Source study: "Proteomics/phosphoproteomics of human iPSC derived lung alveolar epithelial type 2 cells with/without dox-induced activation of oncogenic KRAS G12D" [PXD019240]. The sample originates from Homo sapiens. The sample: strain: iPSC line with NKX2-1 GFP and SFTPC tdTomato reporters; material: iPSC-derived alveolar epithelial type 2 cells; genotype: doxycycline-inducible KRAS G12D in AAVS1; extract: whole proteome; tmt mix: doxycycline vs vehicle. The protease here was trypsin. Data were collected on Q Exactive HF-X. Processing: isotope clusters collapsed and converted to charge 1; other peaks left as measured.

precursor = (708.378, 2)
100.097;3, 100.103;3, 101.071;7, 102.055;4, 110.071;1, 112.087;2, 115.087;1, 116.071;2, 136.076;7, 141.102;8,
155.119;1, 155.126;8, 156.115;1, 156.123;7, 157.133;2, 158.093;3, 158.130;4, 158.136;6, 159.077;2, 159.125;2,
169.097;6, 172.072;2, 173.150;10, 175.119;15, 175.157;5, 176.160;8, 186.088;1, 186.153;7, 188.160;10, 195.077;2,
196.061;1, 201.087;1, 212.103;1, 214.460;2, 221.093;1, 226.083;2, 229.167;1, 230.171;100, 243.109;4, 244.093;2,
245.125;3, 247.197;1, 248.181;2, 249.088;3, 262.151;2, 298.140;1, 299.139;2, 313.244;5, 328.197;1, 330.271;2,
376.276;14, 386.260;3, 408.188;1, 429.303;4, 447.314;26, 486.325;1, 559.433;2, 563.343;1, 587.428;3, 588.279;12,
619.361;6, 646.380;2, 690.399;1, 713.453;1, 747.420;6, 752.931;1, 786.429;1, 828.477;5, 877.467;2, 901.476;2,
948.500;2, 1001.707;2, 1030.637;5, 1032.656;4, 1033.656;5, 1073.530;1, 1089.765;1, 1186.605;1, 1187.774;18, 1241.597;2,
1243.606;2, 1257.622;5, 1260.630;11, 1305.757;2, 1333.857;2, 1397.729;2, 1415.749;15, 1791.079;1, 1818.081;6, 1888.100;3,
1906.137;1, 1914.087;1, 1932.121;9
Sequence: GANLK[TMT6plex]DYYSR [80%]
Measured neutral mass: 1414.741 Da
Matched peaks: 175.119 -> y1+, 262.151 -> y2+, 588.279 -> y4+, 243.109 -> b3+, 713.453 -> b5+, 828.477 -> b6+, 158.093 -> y1-NH3+, 245.125 -> y2-NH3+, 408.188 -> y3-NH3+, 226.083 -> b3-NH3+, 101.071 -> a2+, 1415.749 -> p+, 112.087 -> imm(R-NH3), 136.076 -> imm(Y), 230.171 -> tag ion